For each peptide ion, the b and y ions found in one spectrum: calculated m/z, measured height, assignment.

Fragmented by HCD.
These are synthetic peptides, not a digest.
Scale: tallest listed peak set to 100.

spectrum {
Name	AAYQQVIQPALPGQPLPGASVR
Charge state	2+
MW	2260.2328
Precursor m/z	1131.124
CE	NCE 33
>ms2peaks
• 1359.774[100] (y14)
• 1078.600[90] (y11)
• 796.468[31] (y8)
• 661.330[31] (b6)
• 586.331[29] (y6)
• 175.119[28] (y1)
• 1487.833[17] (y15)
• 562.262[17] (b5)
• 306.145[14] (b3)
• 1600.917[12] (y16)
• 434.203[10] (b4)
• 1191.684[9] (y12)
}

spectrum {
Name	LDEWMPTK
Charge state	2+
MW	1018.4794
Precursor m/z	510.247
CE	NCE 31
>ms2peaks
• 345.213[100] (y3)
• 229.118[46] (b2)
• 906.403[39] (y7)
• 791.376[32] (y6)
• 147.113[30] (y1)
• 476.254[25] (y4)
• 662.333[19] (y5)
• 358.161[13] (b3)
• 248.160[6] (y2)
• 675.281[3] (b5)
• 544.240[3] (b4)
• 331.670[1] (y5²⁺)
• 772.333[1] (b6)
}

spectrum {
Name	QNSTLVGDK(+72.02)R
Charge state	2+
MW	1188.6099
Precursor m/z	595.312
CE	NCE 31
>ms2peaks
• 375.235[100] (y2)
• 547.283[99] (y4)
• 646.352[95] (y5)
• 759.436[39] (y6)
• 947.516[37] (y8)
• 175.119[37] (y1)
• 860.484[26] (y7)
• 243.109[24] (b2)
• 531.283[14] (y9²⁺)
• 330.141[14] (b3)
• 490.262[7] (y3)
• 1061.559[7] (y9)
• 431.188[6] (b4)
• 508.256[5] (b9²⁺)
• 474.261[3] (y8²⁺)
• 643.341[2] (b6)
• 815.389[2] (b8)
• 323.680[1] (y5²⁺)
}

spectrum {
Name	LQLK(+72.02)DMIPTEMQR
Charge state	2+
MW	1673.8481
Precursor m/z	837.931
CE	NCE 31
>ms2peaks
• 761.361[100] (y6)
• 242.150[62] (b2)
• 1120.513[39] (y9)
• 1005.486[20] (y8)
• 874.445[17] (y7)
• 1320.629[15] (y10)
• 355.234[14] (b3)
• 1433.713[14] (y11)
• 175.119[14] (y1)
• 717.360[7] (y11²⁺)
• 434.218[7] (y3)
• 801.417[6] (b6)
• 670.377[6] (b5)
• 664.308[5] (y5)
• 303.178[4] (y2)
• 555.350[2] (b4)
• 401.212[2] (b6²⁺)
• 563.261[2] (y4)
• 750.875[2] (b12²⁺)
• 660.818[1] (y10²⁺)
• 914.502[1] (b7)
• 686.846[1] (b11²⁺)
• 1500.744[1] (b12)
• 1011.554[1] (b8)
}

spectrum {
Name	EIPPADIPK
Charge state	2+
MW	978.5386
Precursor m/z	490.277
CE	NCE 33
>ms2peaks
• 369.213[100] (y7²⁺)
• 737.419[55] (y7)
• 640.366[49] (y6)
• 244.166[35] (y2)
• 320.687[24] (y6²⁺)
• 147.113[16] (y1)
• 357.250[8] (y3)
• 243.134[5] (b2)
• 543.314[5] (y5)
• 472.277[3] (y4)
}

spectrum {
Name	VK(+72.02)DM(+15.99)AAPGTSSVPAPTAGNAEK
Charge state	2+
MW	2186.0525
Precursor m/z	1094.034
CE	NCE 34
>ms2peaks
• 955.484[100] (y10)
• 1483.739[54] (y16)
• 787.394[48] (y8)
• 415.219[13] (b3)
• 518.257[13] (y5)
• 300.192[11] (b2)
• 704.328[10] (b6)
}

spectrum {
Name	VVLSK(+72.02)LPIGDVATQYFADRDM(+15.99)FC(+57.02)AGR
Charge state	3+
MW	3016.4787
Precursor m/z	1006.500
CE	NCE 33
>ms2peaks
• 199.144[100] (b2)
• 312.228[36] (b3)
• 599.376[26] (b5)
• 175.119[25] (y1)
• 399.260[17] (b4)
• 300.192[10] (b5²⁺)
• 303.178[7] (y3)
• 712.460[5] (b6)
• 232.140[5] (y2)
• 1422.191[4] (b25²⁺)
• 1048.452[3] (y18²⁺)
}

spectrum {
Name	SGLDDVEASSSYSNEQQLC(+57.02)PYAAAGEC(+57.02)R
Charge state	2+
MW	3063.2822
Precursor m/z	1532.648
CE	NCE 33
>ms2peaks
• 994.441[100] (y9)
• 1154.472[34] (y10)
• 663.288[26] (y6)
• 592.251[24] (y5)
• 734.325[24] (y7)
• 1267.556[18] (y11)
}

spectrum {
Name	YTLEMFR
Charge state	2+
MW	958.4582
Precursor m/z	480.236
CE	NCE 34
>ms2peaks
• 695.354[100] (y5)
• 796.402[60] (y6)
• 582.270[54] (y4)
• 175.119[50] (y1)
• 453.228[36] (y3)
• 265.118[13] (b2)
• 322.187[10] (y2)
}